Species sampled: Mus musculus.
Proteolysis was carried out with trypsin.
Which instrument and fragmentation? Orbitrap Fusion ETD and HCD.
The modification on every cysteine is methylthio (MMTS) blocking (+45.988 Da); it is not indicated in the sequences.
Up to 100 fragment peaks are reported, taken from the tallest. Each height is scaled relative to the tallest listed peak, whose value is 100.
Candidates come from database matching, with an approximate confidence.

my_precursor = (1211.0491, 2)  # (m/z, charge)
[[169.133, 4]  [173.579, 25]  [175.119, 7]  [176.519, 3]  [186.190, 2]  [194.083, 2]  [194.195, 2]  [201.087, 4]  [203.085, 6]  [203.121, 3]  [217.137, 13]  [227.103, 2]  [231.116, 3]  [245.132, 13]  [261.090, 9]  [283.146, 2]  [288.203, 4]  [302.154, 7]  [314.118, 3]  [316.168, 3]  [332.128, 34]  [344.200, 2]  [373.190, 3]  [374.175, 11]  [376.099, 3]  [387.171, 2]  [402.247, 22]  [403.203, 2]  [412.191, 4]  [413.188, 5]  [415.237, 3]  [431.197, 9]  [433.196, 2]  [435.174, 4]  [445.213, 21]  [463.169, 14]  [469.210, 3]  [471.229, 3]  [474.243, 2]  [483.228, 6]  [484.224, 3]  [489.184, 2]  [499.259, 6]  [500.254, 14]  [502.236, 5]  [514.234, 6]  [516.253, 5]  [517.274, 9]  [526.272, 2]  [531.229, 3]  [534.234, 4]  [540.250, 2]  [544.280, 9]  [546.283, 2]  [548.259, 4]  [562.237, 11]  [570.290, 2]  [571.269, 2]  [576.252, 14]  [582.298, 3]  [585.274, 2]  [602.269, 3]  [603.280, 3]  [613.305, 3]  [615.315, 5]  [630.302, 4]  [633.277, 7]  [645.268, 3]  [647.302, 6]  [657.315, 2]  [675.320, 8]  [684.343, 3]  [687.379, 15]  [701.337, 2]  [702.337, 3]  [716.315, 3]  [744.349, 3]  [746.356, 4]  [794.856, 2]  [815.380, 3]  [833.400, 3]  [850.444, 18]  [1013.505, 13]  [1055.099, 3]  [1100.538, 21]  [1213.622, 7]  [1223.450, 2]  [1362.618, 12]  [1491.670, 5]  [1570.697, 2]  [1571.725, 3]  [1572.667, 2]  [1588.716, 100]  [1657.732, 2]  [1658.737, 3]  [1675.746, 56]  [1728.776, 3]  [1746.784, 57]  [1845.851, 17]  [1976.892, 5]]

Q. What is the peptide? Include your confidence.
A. IMEAMVASPECLSYYGLDNIR
Certainty: near certain, 99%

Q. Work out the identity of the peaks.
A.
m/z 1588.716: y(13)
m/z 1746.784: y(15)
m/z 1675.746: y(14)
m/z 332.128: internal-MEA
m/z 402.247: y(3)
m/z 1100.538: y(9)
m/z 445.213: b(4)
m/z 850.444: y(7)
m/z 1845.851: y(16)
m/z 687.379: y(6)
m/z 463.169: internal-MEAM
m/z 576.252: b(5)
m/z 217.137: a(2)
m/z 245.132: b(2)
m/z 1013.505: y(8)
m/z 1362.618: y(11)
m/z 374.175: b(3)
m/z 431.197: internal-EAMV
m/z 517.274: y(4)
m/z 261.090: internal-ME
m/z 675.320: b(6)
m/z 302.154: internal-AMV
m/z 175.119: y(1)
m/z 1213.622: y(10)
m/z 203.085: internal-AM
m/z 499.259: y(4)-H2O
m/z 1491.670: y(12)
m/z 1976.892: y(17)
m/z 201.087: internal-EA
m/z 746.356: b(7)
m/z 548.259: a(5)
m/z 288.203: y(2)
m/z 373.190: internal-AMVA
m/z 815.380: b(8)-H2O
m/z 231.116: internal-MV
m/z 314.118: internal-MEA-H2O
m/z 1658.737: y(14)-H2O M+1
m/z 376.099: internal-PEC
m/z 1728.776: y(15)-H2O
m/z 203.121: internal-MV-CO
m/z 794.856: y(13)^2
m/z 1657.732: y(14)-H2O
m/z 227.103: internal-PE
m/z 1570.697: y(13)-H2O
m/z 657.315: b(6)-H2O
m/z 489.184: internal-PECL